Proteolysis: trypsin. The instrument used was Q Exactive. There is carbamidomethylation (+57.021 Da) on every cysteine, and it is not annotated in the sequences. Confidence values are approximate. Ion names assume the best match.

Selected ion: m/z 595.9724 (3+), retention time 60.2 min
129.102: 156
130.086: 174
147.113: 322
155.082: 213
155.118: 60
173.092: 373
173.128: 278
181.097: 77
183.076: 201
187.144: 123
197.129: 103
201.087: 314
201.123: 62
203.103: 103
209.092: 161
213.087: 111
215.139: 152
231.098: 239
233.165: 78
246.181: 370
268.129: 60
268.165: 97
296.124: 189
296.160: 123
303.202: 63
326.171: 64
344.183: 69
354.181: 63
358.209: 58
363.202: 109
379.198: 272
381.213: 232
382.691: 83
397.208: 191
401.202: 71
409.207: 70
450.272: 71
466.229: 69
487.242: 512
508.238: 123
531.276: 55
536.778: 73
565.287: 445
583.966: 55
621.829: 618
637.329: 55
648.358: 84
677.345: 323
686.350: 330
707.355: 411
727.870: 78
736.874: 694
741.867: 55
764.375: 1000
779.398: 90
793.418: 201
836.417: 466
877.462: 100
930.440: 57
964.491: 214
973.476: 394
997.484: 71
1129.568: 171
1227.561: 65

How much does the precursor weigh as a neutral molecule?
(m/z − 1.00728) × 3 = 1784.895 Da.

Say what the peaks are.
147.113 -> y1+ +K, 246.181 -> y2+ +V, 648.358 -> y6+, 779.398 -> y7+ +M, 836.417 -> y8+ +G, 973.476 -> y9+ +H, 487.242 -> y9++, 536.778 -> y10++ +V, 1129.568 -> y11+ +G, 565.287 -> y11++, 621.829 -> y12++ +I, 686.350 -> y13++ +E, 736.874 -> y14++ +T, 793.418 -> y15++ +L, 201.087 -> b2+ +EA, 129.102 -> y1-H2O+, 130.086 -> y1-NH3+, 677.345 -> y13-H2O++, 727.870 -> y14-H2O++, 183.076 -> b2-H2O+, 296.160 -> b3-H2O+, 397.208 -> b4-H2O+, 173.092 -> a2+, 187.144 -> int(LT-CO), 197.129 -> int(LT-H2O), 203.103 -> int(TE-CO), 213.087 -> int(TE-H2O), 215.139 -> int(LT), 231.098 -> int(TE), 326.171 -> int(LTE-H2O), 344.183 -> int(LTE), 401.202 -> int(TEIG)

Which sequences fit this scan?
EALTEIGVHGMTATEVK, near certain
Likely also present: EPSLGPCFGVK, 2+, precursor 595.80. Ions: 303.202 -> y3+, 450.272 -> y4+, 707.355 -> y6+, 764.375 -> y7+, 877.462 -> y8+, 964.491 -> y9+